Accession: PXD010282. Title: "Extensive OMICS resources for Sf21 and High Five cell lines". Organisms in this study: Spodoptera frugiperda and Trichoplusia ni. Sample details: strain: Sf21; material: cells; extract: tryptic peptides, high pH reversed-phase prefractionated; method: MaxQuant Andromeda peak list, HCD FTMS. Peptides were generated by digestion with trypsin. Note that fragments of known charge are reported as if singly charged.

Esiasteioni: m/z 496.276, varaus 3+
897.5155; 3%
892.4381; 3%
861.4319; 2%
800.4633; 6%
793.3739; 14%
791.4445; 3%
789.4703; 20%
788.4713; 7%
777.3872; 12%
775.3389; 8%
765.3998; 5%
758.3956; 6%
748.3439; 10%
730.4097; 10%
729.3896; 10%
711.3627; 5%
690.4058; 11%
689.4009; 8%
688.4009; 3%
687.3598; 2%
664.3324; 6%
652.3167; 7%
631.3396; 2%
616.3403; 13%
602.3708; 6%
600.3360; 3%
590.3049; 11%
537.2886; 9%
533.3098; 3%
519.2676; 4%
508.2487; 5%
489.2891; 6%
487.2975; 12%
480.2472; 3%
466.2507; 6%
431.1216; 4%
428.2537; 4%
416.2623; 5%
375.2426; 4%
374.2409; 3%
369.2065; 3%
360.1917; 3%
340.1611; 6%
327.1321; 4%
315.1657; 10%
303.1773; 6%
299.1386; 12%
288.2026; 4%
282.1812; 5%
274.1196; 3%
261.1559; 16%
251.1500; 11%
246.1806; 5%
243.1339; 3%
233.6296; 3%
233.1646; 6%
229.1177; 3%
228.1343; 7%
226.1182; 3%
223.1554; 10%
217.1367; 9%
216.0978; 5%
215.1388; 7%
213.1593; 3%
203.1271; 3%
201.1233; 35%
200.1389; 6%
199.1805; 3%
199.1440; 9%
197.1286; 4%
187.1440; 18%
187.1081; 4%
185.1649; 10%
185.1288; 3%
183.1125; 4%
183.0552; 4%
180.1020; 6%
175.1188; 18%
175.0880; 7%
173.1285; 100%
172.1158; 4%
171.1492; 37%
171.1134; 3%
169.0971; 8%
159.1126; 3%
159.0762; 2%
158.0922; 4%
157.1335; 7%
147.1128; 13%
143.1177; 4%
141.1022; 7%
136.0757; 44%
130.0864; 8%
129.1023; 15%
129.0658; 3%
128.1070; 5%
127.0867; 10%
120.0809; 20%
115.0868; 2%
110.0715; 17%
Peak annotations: y1 +R (175.1188), y3 +GA (303.1773), y4 +L (416.2623), y5 +A (487.2975), y6 +E (616.3403), y8 +AL (800.4633), y9 +P (897.5155), b2 +HI (251.1500), b6 (519.2676), b7 +A (590.3049), b8 +P (687.3598), b9 +A (758.3956), y1-NH3 (158.0922), a2 (223.1554), Imm-H (110.0715)
Peptide candidates:
1. HIPGGGAPALEALGAR (confident, 99%)
PTMs: none
Calculated mass: 1485.8052 Da
Intensity explained: 15%
Cleavages seen: 10 of 15
Neutral mass: 1485.806 Da
Residues whose order the peaks leave open: H1-I2, P3-G6, G14-A15